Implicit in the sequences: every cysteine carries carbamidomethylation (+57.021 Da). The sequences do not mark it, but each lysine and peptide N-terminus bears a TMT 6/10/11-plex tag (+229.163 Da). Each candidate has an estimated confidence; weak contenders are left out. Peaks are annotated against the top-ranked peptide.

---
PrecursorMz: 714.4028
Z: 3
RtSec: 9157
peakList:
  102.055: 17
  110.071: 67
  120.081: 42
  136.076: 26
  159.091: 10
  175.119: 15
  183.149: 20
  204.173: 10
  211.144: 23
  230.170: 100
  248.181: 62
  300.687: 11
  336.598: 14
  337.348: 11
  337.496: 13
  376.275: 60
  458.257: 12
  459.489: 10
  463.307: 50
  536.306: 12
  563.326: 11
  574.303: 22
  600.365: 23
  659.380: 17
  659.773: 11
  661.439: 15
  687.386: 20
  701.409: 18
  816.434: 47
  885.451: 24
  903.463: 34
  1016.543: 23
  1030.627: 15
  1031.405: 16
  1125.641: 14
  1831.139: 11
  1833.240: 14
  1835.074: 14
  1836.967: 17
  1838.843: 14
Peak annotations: [(376.28, "y_1"), (463.31, "y_2"), (600.37, "y_3"), (300.69, "y_3²⁺"), (701.41, "y_4"), (458.26, "y_6²⁺"), (1125.64, "y_8"), (563.33, "y_8²⁺"), (574.30, "b_3"), (687.39, "b_4"), (816.43, "b_5"), (903.46, "b_6"), (1016.54, "b_7"), (885.45, "b_6-H2O"), (183.15, "internal-LP-CO"), (211.14, "internal-LP"), (102.06, "immonium E"), (110.07, "immonium H"), (230.17, "intact tag")]
Interpretation: ETNLESLPLVDTHSK (99%)
Modifications: only the fixed ones
Explained intensity: 62%
Source protein: Vimentin (Vim, P20152)
Measured neutral mass: 2140.187 Da
Residues the ladder does not order: E1-N3, P8-L9, V10-D11

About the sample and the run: Source organism: Mus musculus. Sample conditions: material: primary lung fibroblasts; tmt channels: control, hypoosmotic, hyperosmotic, low temperature, high temperature (duplicates) mixed in one run. The sample was digested using trypsin. Acquisition details: instrument Q Exactive, fragmentation HCD.